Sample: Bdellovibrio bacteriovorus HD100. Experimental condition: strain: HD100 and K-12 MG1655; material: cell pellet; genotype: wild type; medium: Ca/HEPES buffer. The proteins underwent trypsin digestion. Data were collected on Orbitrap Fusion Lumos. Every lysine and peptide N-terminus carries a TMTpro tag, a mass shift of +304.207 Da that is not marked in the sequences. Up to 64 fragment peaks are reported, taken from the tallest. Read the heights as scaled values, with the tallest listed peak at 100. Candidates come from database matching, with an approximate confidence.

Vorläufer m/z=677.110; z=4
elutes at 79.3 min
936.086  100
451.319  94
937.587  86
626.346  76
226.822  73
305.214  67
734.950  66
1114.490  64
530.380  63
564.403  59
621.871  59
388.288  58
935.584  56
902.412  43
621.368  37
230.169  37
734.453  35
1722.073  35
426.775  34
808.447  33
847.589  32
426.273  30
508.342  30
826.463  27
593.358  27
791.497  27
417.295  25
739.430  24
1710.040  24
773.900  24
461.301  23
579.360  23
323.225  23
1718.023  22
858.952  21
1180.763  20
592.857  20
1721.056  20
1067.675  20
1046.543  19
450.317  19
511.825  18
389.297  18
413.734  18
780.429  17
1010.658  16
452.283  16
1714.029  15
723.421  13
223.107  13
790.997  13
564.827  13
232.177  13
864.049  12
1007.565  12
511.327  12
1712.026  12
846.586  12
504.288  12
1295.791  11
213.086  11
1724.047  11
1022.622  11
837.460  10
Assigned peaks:
305.214  cleaved tag
452.283  b1
626.346  b3
739.430  b4
773.900  y9 2+
808.447  b5-H2O
826.463  b5
858.952  y11 2+
902.412  y6
1046.543  b7
1114.490  y8
Putative peptide: FSSISYGIKPDYYWQSR (prob. 0.99)
Modified residues: only the fixed ones | From protein: Uncharacterized protein (Bd2359, Q6MKM9) | Protein positions: 165-181 | Species: Bdellovibrio bacteriovorus | Precursor neutral mass: 2704.411 Da | Residues the ladder does not order: P10-D11, Y12-R17
Probably co-isolated: KDLGYGLLLK, 3+, precursor 678.10. Ions: y1 451.319, y2 564.403, y5 847.589, y6 1010.658, y7 1067.675, y8 1180.763, y9 1295.791